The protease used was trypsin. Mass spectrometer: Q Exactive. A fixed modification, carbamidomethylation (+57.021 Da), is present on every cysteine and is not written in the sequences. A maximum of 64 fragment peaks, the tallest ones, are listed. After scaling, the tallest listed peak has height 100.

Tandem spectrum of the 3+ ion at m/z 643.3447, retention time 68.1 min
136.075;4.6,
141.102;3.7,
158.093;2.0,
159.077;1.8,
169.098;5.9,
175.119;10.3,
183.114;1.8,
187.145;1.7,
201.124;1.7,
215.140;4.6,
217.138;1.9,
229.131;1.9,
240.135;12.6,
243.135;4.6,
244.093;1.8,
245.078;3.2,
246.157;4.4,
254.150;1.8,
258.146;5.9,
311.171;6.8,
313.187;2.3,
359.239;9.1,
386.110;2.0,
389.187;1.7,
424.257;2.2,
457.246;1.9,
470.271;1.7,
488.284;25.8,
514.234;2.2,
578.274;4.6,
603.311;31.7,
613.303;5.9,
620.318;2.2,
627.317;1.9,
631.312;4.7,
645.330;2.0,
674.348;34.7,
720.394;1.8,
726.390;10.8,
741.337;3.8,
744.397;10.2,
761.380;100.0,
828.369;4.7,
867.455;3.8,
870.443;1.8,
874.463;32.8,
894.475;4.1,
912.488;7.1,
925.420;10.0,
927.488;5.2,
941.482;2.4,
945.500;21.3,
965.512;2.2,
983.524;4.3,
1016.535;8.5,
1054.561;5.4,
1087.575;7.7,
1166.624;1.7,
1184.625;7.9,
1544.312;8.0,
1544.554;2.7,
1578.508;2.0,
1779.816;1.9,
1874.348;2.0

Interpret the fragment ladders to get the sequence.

The uncharged mass of the precursor at m/z 643.3447 (3+) is 1927.012 Da.

The y series is read from the C-terminus and starts from water plus a proton (19.018):
y1 175.119: +156.101 = R
y2 246.157: +71.038 = A
y3 359.239: +113.082 = L/I
y4 488.284: +129.045 = E
y5 603.311: +115.027 = D
y6 674.348: +71.037 = A
y7 761.380: +87.032 = S
y8 874.463: +113.083 = L/I
y9 945.500: +71.037 = A
y10 1016.535: +71.035 = A
y11 1087.575: +71.040 = A
y12 1184.625: +97.050 = P
From the final y ion to the whole peptide (MH+): 743.39 = a gap, left open

Reading the b ions from the N-terminus, with a proton (1.007) as the start:
b? 258.146: +257.139 = a gap that could be E + K, or R + T
b? 389.187: +131.041 = M
b? 631.312: +242.125 = a gap that could be E + L/I, or K + N
b? 744.397: +113.085 = L/I
b? 912.488: +168.091 = a gap that could be A + P
b? 983.524: +71.036 = A
b? 1054.561: +71.037 = A

Putting the steps together: [257.139 Da]M[242.125 Da]LPAAALSADELAR. This is not a full sequence. Mass does not tell L from I, so L stands for either.

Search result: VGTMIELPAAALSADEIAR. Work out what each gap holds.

Gap 257.139 -> VGT (257.138)
Gap 242.125 -> IE (242.127)
Peptide mass: 1927.008 Da (calculated).

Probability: 0.98
Ion assignments:
* 175.119 = y1+
* 246.157 = y2+
* 359.239 = y3+
* 488.284 = y4+
* 603.311 = y5+
* 674.348 = y6+
* 761.380 = y7+
* 874.463 = y8+
* 945.500 = y9+
* 1016.535 = y10+
* 1087.575 = y11+
* 1184.625 = y12+
* 258.146 = b3+
* 389.187 = b4+
* 631.312 = b6+
* 744.397 = b7+
* 912.488 = b9+
* 983.524 = b10+
* 1054.561 = b11+
* 158.093 = y1-NH3+
* 229.131 = y2-NH3+
* 470.271 = y4-H2O+
* 927.488 = y9-H2O+
* 1166.624 = y12-H2O+
* 240.135 = b3-H2O+
* 613.303 = b6-H2O+
* 726.390 = b7-H2O+
* 894.475 = b9-H2O+
* 965.512 = b10-H2O+
* 141.102 = int. PA-CO
* 159.077 = int. GT
* 169.098 = int. PA
* 183.114 = int. LS-H2O
* 201.124 = int. LS
* 215.140 = int. IE-CO
* 243.135 = int. IE
* 245.078 = int. DE
* 311.171 = int. PAAA
* 424.257 = int. PAAAL